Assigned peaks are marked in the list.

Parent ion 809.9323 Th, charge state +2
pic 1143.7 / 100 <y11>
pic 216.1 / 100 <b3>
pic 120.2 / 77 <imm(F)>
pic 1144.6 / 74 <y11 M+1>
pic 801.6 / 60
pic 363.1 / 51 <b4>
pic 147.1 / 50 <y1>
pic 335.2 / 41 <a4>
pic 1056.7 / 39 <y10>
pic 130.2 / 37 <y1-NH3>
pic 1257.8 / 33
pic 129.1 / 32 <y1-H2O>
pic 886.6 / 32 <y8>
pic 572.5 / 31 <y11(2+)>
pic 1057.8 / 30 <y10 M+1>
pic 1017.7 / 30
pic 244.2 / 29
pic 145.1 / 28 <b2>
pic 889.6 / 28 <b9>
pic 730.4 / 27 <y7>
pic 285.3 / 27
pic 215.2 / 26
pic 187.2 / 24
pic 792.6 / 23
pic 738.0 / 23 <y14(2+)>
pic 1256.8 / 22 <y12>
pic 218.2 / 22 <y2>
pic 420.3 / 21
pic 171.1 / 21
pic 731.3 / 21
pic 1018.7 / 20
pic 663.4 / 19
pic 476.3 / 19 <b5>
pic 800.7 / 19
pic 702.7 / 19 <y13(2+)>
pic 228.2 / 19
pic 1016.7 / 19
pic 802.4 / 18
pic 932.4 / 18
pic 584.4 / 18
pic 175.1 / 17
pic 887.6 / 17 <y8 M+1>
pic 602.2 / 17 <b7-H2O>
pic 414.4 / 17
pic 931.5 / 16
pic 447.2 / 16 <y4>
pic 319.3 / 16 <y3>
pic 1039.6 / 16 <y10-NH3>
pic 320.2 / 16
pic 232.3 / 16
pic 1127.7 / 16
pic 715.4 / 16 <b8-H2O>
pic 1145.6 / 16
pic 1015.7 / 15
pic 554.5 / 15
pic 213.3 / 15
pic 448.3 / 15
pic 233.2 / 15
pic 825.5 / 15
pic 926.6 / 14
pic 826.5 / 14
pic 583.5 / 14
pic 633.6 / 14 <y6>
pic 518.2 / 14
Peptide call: SGAFISGIRPGEQTAK (firm)
Modified residues: none | Chemical formula: C70H115N21O23 | Theoretical neutral mass: 1617.8475 Da | Explained intensity: 58% | Bond coverage: 12 of 15 | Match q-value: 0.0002 | Protein match: Protein translocase subunit SecY (secY, P57571) | Observed mass: 1617.850 Da | Residues the ladder does not order: S1-G2, G7-I8, G11-E12

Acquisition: The sample under study is from Buchnera aphidicola str. APS (Acyrthosiphon pisum). The sample: strain: APS (symbiont of Acyrthosiphon pisum); material: Buchnera cells isolated from pea aphids; host: Acyrthosiphon pisum line LSR1, 4th instar. Enzyme: trypsin. The measurements were made on Orbitrap Fusion. Fragment m/z values are accurate only to about 0.5.